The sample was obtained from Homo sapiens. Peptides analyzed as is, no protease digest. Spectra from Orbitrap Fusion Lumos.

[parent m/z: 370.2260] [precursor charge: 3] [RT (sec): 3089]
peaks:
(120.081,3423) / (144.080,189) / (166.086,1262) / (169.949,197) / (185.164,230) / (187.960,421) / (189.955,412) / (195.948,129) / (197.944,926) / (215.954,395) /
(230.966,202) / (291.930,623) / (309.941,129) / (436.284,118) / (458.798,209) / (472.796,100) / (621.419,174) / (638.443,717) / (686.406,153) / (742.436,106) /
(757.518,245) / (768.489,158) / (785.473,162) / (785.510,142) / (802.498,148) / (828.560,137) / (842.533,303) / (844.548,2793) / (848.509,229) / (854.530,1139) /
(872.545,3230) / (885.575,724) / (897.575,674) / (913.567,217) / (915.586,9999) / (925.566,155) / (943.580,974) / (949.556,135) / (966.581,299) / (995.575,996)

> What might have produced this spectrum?
IVRLRFSAF
Match probability: 99%
Runners-up: -

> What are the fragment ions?
120.081 Imm-F, 166.086 y(1), 185.164 a(2), 621.419 b(5)-NH3, 638.443 b(5), 757.518 a(6), 768.489 b(6)-NH3, 785.510 b(6), 844.548 a(7), 854.530 b(7)-H2O, 872.545 b(7), 915.586 a(8), 925.566 b(8)-H2O, 943.580 b(8), 995.575 y(8)

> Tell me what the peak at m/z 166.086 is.
m/z 166.086, ion y(1), the last residue (F), charge 1+.